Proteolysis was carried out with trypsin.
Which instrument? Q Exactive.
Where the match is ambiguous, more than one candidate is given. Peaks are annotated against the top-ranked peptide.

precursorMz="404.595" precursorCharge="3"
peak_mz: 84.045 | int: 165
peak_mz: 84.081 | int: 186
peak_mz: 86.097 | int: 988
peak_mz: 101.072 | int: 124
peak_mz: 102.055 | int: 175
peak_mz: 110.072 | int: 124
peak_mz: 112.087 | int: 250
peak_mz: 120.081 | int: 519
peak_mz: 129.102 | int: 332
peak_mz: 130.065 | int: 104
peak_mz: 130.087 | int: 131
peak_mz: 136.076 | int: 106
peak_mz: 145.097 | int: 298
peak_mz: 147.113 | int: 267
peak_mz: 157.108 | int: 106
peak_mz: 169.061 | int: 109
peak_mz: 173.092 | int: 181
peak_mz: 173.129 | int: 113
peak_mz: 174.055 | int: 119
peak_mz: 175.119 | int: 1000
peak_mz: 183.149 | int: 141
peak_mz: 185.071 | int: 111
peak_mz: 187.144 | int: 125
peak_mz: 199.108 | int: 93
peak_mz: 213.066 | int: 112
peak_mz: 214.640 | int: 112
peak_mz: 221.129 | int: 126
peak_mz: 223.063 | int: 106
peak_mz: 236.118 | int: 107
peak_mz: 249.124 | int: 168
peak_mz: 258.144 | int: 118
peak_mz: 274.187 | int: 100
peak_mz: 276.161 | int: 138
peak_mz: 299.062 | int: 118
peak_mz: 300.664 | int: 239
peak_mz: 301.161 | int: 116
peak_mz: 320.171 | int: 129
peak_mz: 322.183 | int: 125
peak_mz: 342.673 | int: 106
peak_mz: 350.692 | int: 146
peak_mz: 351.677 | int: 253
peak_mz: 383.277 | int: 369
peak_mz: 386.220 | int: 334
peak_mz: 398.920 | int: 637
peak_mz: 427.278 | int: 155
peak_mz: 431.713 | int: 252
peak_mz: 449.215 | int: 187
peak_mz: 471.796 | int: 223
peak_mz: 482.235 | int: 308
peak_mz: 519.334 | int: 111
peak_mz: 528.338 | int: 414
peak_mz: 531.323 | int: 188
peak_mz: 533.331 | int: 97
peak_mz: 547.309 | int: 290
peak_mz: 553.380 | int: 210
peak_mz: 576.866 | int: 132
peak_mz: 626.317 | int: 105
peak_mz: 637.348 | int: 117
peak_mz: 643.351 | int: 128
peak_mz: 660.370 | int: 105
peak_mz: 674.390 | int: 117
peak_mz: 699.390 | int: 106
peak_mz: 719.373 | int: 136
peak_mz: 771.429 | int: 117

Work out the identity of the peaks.
y1	175.119
y8^2	471.796
y9^2	528.338
b3	383.277
b5	553.380
b9^2	519.334
y1-18	157.108
y3-17	427.278
y6-17	699.390
precursor-17^3	398.920
int(LGS)	258.144
imm Q-17	84.045
imm L/I	86.097
imm Q	101.072
imm R-17	112.087

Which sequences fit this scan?
RILLGSQLRR
Reliability: high

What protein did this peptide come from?
HTH cro/C1-type domain-containing protein (FRAAL5620, Q0RE59), residues 3 to 12.

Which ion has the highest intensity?
mz=175.119; ion=y1; description=the last residue (R), charge 1+

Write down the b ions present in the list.
b3, b5 and b9.